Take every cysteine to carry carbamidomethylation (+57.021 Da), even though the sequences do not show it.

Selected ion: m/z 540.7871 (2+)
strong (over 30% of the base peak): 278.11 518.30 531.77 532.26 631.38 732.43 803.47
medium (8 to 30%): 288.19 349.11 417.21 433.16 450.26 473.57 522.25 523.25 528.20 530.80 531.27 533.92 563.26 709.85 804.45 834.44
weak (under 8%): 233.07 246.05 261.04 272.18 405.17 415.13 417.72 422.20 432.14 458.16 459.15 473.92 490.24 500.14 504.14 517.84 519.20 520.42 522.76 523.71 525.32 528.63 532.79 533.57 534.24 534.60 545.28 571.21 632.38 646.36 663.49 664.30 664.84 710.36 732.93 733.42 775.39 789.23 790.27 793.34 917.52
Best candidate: YNATITELR (confidence 99%)
Mods: none; Explained intensity: 66%; Precursor neutral mass: 1079.560 Da
Interpreted peaks:
b2-NH3	261.04
b2	278.11
y2	288.19
b3	349.11
y3	417.21
a4	422.20
b4-H2O	432.14
b4-NH3	433.16
b4	450.26
y4	518.30
y4 13C	519.20
precursor-H2O^2+	531.77
b5-H2O	545.28
b5	563.26
y5	631.38
y5 13C	632.38
b6-H2O	646.36
b6	664.30
y6	732.43
b7-H2O	775.39
b7	793.34
y7	803.47
y7 13C	804.45
y8	917.52

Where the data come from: The protein sample was treated with trypsin for digestion. The fragment scans are low resolution (about ±0.5 m/z).